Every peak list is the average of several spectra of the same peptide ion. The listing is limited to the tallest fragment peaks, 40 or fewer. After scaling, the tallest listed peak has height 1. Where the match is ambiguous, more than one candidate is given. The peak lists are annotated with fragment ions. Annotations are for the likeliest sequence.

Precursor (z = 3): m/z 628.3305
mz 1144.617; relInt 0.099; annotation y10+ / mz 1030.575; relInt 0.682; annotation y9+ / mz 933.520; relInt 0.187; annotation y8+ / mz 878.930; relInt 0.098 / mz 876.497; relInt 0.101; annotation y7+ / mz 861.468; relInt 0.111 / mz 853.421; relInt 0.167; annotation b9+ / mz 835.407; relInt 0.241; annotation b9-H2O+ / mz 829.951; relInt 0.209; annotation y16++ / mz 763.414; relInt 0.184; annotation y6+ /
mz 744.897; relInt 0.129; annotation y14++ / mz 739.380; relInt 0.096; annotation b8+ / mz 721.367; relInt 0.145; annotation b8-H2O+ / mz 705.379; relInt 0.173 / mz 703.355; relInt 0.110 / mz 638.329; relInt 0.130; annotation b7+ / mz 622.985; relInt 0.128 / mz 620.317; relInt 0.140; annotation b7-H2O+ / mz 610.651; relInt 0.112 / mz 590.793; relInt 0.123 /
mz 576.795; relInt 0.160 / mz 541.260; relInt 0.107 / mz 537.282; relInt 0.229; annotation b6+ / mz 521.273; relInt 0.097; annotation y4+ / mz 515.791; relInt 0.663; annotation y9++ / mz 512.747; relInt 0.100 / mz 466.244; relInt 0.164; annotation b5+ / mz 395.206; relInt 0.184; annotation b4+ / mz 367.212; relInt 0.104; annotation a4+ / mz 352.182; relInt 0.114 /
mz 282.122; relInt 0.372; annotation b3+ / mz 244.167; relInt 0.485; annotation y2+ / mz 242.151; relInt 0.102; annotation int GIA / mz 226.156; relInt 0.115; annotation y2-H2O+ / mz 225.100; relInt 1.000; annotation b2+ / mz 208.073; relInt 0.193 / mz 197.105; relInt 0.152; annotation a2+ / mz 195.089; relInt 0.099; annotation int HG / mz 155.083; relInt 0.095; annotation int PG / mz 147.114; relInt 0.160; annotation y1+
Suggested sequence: SHGIAATTNPGLNKNYPK
Confidence: 0.99
Mods: none
Formula: C82H131N25O26
Share of listed intensity explained: 81%
Order not shown by the fragments: S1-H2, N13-K14, N15-Y16

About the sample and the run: The sample originates from Escherichia coli. The spectra were recorded with HCD fragmentation.